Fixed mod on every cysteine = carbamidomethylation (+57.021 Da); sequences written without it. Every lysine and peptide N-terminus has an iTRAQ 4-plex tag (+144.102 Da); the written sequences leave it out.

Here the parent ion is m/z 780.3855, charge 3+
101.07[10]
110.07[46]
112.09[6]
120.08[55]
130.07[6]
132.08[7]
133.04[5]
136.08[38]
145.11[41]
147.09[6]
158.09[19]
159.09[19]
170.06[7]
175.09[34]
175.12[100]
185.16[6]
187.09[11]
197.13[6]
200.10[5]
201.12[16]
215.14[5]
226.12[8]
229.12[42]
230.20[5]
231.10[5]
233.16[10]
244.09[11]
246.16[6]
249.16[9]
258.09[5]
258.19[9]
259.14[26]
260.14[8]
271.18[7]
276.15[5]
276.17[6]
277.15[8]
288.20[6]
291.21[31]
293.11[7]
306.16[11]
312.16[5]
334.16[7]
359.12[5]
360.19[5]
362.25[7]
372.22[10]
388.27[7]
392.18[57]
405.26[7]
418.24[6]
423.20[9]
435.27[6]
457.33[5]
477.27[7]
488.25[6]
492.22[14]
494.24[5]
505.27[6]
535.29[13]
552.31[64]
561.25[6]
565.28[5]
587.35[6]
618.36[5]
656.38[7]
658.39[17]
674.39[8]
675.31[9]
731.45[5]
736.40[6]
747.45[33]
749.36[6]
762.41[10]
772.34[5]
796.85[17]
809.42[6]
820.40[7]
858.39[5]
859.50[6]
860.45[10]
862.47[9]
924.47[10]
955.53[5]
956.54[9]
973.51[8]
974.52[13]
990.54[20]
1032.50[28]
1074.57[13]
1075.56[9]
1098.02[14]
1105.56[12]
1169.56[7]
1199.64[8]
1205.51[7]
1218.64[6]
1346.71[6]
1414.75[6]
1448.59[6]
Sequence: MTDTERDQIDQDAQIFIR
Estimated probability: 99%
Calculated monoisotopic mass: 2338.1345 Da
Precursor error: +0.1 ppm
Bond coverage: 12 of 17
Source protein: Syntaxin-18 (Stx18, Q8VDS8)
Taxon: Mus musculus
Peak identities: 175.12 (y(1)), 120.08 (imm F), 145.11 (intact tag), 747.45 (y(6)), 1032.50 (y(17)++), 990.54 (y(8)), 158.09 (y(1)-NH3), 796.85 (b(12)++), 492.22 (b(3)), 1105.56 (y(9)), 924.47 (y(15)++), 101.07 (imm Q), 675.31 (b(10)++), 862.47 (y(7)), 973.51 (y(8)-NH3), 271.18 (y(2)-NH3), 809.42 (y(13)++), 112.09 (imm R-NH3), 435.27 (y(3)), 1218.64 (y(10)), 418.24 (y(3)-NH3), 561.25 (b(8)++), 1346.71 (y(11)), 288.20 (y(2)), 359.12 (int(DQD)), 276.15 (b(1))

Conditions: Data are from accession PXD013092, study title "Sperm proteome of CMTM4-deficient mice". The sample analysed here came from Mus musculus. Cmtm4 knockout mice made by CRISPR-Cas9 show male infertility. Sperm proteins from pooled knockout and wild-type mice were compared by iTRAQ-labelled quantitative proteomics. Sample details: material: sperm; itraq mix: Cmtm4 knockout and wild type. Peptides were generated by digestion with trypsin. MS/MS acquired on Q Exactive.